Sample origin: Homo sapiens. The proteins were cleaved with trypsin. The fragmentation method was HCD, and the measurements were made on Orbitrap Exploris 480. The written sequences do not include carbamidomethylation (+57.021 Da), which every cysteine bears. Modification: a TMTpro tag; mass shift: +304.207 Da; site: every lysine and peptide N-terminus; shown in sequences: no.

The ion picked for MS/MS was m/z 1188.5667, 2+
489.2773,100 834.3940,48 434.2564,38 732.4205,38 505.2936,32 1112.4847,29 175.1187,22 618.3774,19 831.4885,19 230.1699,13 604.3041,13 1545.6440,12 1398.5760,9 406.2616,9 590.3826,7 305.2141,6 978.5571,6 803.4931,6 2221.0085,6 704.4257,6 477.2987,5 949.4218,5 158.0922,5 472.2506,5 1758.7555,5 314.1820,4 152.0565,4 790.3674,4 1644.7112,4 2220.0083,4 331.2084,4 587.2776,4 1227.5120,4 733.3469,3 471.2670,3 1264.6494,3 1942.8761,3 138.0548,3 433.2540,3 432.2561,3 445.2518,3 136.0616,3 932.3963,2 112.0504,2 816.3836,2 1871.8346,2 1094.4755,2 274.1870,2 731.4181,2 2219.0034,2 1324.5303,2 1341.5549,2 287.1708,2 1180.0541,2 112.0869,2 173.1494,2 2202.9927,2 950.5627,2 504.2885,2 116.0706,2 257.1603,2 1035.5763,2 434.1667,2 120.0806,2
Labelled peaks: {"175.1187": "y1 +R", "274.1870": "y2 +V", "331.2084": "y3 +G", "432.2561": "y4 +T", "489.2773": "y5 +G", "604.3041": "y6 +D", "733.3469": "y7 +E", "834.3940": "y8 +T", "949.4218": "y9 +D", "1112.4847": "y10 +Y", "1227.5120": "y11 +D", "1341.5549": "y12 +N", "1398.5760": "y13 +G", "1545.6440": "y14 +F", "1644.7112": "y15 +V", "1758.7555": "y16 +N", "1871.8346": "y17 +L", "1942.8761": "y18 +A", "434.2564": "b1 +E", "505.2936": "b2 +A", "618.3774": "b3 +L", "732.4205": "b4 +N", "831.4885": "b5 +V", "978.5571": "b6 +F", "1035.5763": "b7 +G", "1264.6494": "b9 +ND", "158.0922": "y1-17", "257.1603": "y2-17", "314.1820": "y3-17", "471.2670": "y5-18", "472.2506": "y5-17", "587.2776": "y6-17", "816.3836": "y8-18", "932.3963": "y9-17", "1094.4755": "y10-18", "1324.5303": "y12-17", "406.2616": "a1", "477.2987": "a2", "590.3826": "a3", "704.4257": "a4", "803.4931": "a5", "950.5627": "a6", "1180.0541": "precursor-17(2+)", "434.1667": "internal FGND", "112.0869": "immonium R-17", "120.0806": "immonium F", "305.2141": "tag ion"}
Proposed peptides: {"EALNVFGNDYDTEDGTGVR": "99%"}
PTMs: only the fixed ones; Mass error: -0.6 ppm; Matched intensity: 90%; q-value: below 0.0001; From protein: UDP-glucose 4-epimerase (GALE, Q14376); Observed mass: 2375.119 Da